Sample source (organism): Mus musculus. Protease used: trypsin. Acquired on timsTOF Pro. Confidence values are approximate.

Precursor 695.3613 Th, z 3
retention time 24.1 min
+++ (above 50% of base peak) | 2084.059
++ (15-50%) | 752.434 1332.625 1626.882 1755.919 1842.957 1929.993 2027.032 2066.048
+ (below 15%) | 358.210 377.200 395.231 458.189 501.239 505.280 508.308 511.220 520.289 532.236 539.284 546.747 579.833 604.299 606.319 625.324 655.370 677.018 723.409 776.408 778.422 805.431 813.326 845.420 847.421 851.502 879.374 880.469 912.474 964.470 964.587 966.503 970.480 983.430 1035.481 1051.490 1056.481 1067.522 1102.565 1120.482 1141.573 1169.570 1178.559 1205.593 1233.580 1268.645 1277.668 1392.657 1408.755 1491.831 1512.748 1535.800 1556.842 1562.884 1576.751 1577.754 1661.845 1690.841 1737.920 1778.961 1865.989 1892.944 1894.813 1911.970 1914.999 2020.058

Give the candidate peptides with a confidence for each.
{"GPSSEAM(ox)HLGHLVPFIFTK": 0.99}

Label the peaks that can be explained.
358.210 is PFI internal, 395.231 is y3, 458.189 is b5, 505.280 is PFIF internal, 508.308 is y4, 511.220 is b6-H2O, 579.833 is y10²⁺, 655.370 is y5, 752.434 is y6, 778.422 is y13²⁺, 805.431 is y14-NH3²⁺, 813.326 is b8, 845.420 is b16²⁺, 851.502 is y7, 964.587 is y8, 983.430 is b10, 1056.481 is b11-CH4SO, 1120.482 is b11, 1169.570 is b12-CH4SO, 1233.580 is b12, 1268.645 is b13-CH4SO, 1332.625 is b13, 1562.884 is y14-CH4SO, 1576.751 is b15, 1577.754 is b15+i, 1626.882 is y14, 1737.920 is y15-H2O, 1755.919 is y15, 1778.961 is y16-CH4SO, 1842.957 is y16, 1865.989 is y17-CH4SO, 1911.970 is y17-H2O, 1929.993 is y17, 2027.032 is y18, 2084.059 is precursor

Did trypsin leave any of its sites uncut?
Count: 0.

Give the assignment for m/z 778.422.
The ion y13²⁺ accounts for m/z 778.422: the last 13 residues (MHLGHLVPFIFTK), charge 2+.

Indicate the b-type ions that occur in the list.
b5, b8, b10, b11, b12, b13, b15 and b16.